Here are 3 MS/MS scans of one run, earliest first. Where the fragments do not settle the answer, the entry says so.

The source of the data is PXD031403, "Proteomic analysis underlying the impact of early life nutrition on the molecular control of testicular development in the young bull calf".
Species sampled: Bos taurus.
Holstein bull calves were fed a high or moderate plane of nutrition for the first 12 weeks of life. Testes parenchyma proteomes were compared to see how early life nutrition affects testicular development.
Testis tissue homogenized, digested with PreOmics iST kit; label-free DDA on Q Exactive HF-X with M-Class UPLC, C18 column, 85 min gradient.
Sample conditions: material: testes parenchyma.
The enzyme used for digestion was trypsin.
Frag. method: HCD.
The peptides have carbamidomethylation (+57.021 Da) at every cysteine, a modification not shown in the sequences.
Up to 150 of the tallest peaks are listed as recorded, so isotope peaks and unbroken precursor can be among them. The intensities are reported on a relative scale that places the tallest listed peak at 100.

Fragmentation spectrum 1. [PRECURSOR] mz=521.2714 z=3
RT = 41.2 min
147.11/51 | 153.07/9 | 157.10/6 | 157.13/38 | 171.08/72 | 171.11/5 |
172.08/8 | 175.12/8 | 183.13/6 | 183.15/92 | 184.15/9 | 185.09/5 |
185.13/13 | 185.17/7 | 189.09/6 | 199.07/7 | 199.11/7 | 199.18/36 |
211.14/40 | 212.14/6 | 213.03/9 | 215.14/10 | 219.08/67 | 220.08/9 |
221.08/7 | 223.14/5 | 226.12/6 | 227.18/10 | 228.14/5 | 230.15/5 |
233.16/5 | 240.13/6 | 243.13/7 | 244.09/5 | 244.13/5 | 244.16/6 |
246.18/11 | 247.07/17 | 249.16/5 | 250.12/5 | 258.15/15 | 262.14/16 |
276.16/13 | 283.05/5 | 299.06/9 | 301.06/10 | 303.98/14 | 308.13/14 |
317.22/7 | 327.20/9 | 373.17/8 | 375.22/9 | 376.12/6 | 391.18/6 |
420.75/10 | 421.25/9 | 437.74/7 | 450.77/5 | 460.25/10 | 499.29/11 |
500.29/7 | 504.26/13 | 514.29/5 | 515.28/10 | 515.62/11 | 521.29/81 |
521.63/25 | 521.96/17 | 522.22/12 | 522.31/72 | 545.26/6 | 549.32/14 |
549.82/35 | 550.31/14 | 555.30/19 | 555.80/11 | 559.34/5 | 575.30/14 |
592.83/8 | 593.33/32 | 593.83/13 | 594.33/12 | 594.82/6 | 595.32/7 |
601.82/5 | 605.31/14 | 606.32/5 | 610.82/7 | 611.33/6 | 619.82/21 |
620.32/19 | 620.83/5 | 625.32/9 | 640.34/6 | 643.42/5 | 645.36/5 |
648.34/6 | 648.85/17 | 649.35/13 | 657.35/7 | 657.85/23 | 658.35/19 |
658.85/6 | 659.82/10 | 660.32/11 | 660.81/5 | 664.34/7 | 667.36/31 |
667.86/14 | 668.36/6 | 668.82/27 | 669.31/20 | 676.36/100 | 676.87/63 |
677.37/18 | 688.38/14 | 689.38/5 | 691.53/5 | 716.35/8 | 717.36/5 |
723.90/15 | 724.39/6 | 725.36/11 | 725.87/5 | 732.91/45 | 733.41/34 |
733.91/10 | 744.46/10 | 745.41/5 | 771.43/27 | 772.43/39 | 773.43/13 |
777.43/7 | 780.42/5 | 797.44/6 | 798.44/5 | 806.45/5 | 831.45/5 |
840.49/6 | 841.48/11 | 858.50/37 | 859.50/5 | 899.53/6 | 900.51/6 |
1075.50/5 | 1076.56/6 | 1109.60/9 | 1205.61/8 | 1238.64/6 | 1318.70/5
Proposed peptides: no peptide assigned

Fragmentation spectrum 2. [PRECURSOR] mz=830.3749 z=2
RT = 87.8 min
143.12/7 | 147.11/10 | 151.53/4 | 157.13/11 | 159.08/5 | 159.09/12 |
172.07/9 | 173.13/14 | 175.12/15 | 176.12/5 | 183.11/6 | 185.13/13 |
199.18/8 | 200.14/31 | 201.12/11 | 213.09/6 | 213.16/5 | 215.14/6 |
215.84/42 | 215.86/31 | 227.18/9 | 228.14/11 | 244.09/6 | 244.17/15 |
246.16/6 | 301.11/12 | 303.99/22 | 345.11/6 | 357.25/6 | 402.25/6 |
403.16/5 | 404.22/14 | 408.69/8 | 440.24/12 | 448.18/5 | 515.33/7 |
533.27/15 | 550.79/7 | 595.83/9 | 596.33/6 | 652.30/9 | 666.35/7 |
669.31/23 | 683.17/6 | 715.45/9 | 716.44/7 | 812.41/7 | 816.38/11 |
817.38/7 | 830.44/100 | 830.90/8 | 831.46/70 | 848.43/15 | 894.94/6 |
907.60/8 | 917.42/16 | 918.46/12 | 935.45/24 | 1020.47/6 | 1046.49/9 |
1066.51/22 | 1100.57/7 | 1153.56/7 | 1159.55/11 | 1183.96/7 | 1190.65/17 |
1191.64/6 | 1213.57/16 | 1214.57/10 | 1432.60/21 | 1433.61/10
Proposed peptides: no peptide assigned

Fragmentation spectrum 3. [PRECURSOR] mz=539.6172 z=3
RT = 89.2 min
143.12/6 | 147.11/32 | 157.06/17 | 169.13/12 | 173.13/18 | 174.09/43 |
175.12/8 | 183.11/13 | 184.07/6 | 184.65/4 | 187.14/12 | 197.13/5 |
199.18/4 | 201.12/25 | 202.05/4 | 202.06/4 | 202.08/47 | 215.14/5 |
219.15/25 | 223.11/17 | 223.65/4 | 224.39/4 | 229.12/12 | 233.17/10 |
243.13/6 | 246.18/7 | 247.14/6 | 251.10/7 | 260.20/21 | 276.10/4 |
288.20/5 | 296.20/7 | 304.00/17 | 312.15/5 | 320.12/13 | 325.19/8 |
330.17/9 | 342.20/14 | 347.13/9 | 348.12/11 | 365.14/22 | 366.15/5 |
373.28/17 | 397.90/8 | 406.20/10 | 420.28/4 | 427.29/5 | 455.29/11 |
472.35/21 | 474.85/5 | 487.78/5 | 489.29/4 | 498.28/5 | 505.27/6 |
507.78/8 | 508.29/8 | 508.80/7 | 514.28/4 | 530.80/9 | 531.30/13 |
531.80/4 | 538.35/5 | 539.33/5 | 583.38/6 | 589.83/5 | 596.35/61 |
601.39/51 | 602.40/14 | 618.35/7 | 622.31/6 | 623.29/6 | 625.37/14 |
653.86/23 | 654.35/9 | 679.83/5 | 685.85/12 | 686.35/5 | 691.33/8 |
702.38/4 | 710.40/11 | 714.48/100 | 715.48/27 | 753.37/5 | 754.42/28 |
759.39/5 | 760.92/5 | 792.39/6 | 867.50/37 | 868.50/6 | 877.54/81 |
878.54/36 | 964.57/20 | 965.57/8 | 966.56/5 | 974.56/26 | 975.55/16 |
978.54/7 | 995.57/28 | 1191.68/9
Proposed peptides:
- VFGAM(ox)EVLEHLEVK | 0.90
Precursor error: +1.1 ppm | Share of listed intensity explained: 15% | Bonds covered: 8 of 13 | From protein: Nucleoporin 210 (NUP210, F1MPW7) | Protein positions: 1713-1726
Ion assignments: 867.50 [y7], 147.11 [y1], 754.42 [y6], 219.15 [a2], 653.86 [y12-CH4SO²⁺], 625.37 [y5], 685.85 [y12²⁺], 654.35 [y12-CH4SO²⁺ isotope], 246.18 [y2], 247.14 [b2], 759.39 [y13²⁺], 966.56 [y8], 686.35 [b7-CH4SO]
Further peaks fit a co-eluting peptide: NSYLEVLLK [z=2] - 202.08 [b2], 260.20 [y2], 365.14 [b3], 373.28 [y3], 472.35 [y4], 601.39 [y5], 714.48 [y6], 877.54 [y7], 964.57 [y8]